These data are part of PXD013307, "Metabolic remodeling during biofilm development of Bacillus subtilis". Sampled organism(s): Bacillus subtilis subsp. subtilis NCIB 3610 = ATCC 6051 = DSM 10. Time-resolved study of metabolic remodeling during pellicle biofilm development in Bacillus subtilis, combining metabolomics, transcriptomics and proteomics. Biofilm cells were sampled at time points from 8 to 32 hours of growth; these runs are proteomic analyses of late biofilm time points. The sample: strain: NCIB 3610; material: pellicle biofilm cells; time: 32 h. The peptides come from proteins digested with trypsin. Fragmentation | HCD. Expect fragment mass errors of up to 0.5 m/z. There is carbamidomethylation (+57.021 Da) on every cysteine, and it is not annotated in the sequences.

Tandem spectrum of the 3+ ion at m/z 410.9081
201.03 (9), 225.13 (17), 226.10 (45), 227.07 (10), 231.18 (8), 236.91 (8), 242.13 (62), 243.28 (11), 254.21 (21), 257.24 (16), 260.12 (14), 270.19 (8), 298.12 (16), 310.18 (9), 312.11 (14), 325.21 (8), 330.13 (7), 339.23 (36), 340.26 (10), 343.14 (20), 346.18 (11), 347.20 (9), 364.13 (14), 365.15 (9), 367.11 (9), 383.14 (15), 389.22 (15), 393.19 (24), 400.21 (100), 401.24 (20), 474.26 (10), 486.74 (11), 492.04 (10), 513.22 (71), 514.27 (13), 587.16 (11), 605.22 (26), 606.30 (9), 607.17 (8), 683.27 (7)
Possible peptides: {"LQFTDILGT[-18.0106]IK": 0.90}
PTMs: dehydration on T9 | Molecular formula: C58H95N13O16 | Calculated monoisotopic mass: 1229.7020 Da | Share of listed intensity explained: 51% | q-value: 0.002 | Source protein: Glutamine synthetase (glnA, P12425) | Species: Bacillus subtilis | Order not shown by the fragments: L1-Q2, T4-D5, I10-K11
Annotated peaks: 242.13 b2; 257.24 y5²⁺; 260.12 y2; 343.14 y3; 383.14 y4-NH3; 389.22 b3; 400.21 y4; 401.24 y4+i; 513.22 y5; 514.27 y5+i; 605.22 b5; 606.30 b5+i